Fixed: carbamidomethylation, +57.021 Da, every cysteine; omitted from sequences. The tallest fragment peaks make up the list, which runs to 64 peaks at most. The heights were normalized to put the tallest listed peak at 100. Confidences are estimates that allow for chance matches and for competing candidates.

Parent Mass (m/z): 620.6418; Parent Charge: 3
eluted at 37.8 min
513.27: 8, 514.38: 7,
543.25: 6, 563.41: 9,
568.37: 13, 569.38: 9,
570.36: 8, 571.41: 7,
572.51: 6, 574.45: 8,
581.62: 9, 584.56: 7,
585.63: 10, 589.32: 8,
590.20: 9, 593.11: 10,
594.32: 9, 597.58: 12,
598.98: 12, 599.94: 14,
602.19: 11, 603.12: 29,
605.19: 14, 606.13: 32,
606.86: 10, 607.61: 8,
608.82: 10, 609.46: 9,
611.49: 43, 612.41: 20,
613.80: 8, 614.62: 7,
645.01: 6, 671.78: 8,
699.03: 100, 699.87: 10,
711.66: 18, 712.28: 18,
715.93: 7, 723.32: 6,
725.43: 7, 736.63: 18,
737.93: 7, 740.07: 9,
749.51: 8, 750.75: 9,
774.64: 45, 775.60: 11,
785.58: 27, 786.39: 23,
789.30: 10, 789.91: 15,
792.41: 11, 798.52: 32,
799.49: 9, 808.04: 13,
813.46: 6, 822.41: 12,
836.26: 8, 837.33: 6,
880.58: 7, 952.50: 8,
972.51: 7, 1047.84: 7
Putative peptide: TYLNENGYAVSGKCKR
Estimated confidence: 80%
Precursor neutral mass: 1858.904 Da
Fragment matches: 563.41 = y10^2+ or b10^2+ | 606.86 = b11^2+ | 611.49 = y11-18^2+ | 699.03 = b13^2+ | 792.41 = b7 | 798.52 = y14^2+

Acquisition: This one is from Homo sapiens. Conditions of this sample: material: epiretinal membrane; clinical group: idiopathic epiretinal membrane. The proteins underwent trypsin digestion. Tandem mass spectra were obtained on Orbitrap Fusion by means of CID fragmentation. The fragment scans are low resolution (about ±0.5 m/z).